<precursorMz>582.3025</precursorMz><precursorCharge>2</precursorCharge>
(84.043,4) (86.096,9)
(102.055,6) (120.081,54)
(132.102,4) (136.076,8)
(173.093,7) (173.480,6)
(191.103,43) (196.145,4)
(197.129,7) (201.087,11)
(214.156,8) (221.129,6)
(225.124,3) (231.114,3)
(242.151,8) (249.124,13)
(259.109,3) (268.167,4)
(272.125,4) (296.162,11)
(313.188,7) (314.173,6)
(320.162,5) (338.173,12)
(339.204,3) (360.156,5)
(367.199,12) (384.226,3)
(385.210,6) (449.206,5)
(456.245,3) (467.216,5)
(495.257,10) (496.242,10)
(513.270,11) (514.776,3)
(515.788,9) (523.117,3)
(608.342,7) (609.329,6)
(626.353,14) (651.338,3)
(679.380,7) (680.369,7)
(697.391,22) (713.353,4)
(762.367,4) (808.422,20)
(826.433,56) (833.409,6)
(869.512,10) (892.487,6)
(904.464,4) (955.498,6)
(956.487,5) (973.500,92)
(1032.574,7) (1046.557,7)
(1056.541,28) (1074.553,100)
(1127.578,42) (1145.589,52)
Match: QLAAELAEFTA
Reliability: high
Mods: none
Monoisotopic mass: 1162.5870 Da
Explained intensity: 78%
Precursor neutral mass: 1162.590 Da
Order not fixed by the main ion series: Q1-L2
Ions assigned: 84.043 [imm. E-H2O], 86.096 [imm. L/I], 102.055 [imm. E], 120.081 [imm. F], 173.093 [y_2-H2O], 191.103 [y_2], 201.087 [internal-AE], 214.156 [a_2], 221.129 [internal-FT-CO], 225.124 [b_2-NH3], 231.114 [internal-FT-H2O], 242.151 [b_2], 249.124 [internal-FT], 272.125 [internal-AAE], 296.162 [b_3-NH3], 313.188 [b_3], 314.173 [internal-AEL], 320.162 [y_3-H2O], 338.173 [y_3], 367.199 [b_4-NH3], 384.226 [b_4], 385.210 [internal-LAAE], 449.206 [y_4-H2O], 467.216 [y_4], 495.257 [b_5-H2O], 496.242 [b_5-NH3], 513.270 [b_5], 608.342 [b_6-H2O], 609.329 [b_6-NH3], 626.353 [b_6], 651.338 [y_6], 679.380 [b_7-H2O], 680.369 [b_7-NH3], 697.391 [b_7], 762.367 [y_7-H2O], 808.422 [b_8-H2O], 826.433 [b_8], 833.409 [y_8-H2O], 955.498 [b_9-H2O], 973.500 [b_9], 1046.557 [a_10], 1056.541 [b_10-H2O], 1074.553 [b_10]

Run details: Source species: Homo sapiens. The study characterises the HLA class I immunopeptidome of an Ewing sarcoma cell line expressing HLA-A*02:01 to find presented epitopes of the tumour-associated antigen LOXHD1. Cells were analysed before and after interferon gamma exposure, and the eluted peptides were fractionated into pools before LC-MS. The sample: run type: fraction series; strain: SK-N-MC expressing HLA-A*02:01; material: cells; health: Ewing sarcoma; treatment: untreated; extract: HLA class I peptides (bb7.2 immunoprecipitation); fraction: 8. The peptides were analyzed without enzymatic digestion. Spectra from Orbitrap Fusion.